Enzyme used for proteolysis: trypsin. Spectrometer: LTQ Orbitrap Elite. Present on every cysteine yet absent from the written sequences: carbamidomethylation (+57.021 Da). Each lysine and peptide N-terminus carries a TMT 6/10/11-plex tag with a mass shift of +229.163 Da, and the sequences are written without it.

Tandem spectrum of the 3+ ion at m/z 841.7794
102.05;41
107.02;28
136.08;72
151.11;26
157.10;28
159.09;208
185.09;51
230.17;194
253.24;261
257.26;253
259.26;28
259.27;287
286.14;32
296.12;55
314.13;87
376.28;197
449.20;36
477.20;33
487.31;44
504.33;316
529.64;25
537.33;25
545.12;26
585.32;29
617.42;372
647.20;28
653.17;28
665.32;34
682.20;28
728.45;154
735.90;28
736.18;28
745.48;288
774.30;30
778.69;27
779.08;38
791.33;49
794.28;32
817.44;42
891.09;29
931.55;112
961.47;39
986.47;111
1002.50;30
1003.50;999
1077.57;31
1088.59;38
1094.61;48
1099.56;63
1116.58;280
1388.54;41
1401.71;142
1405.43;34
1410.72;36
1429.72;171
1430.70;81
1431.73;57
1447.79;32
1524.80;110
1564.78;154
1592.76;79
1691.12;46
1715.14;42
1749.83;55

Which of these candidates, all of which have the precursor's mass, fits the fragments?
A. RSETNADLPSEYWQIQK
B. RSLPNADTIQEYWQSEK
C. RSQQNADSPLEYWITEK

Select A (RSETNADLPSEYWQIQK).

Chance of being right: 99%
Annotation:
102.05  E immonium
136.08  Y immonium
157.10  int. PS-28
159.09  W immonium
185.09  int. PS
230.17  tag ion
296.12  int. PSE-18
314.13  int. PSE
376.28  y1
477.20  int. PSEY
487.31  y2-17
504.33  y2
585.32  b3-17
617.42  y3
728.45  y4-17
745.48  y4
791.33  int. PSEYWQ
817.44  b5
931.55  y5
986.47  b7-17
1003.50  b7
1088.59  a8
1094.61  y6
1099.56  b8-17
1116.58  b8
1401.71  a11
1429.72  b11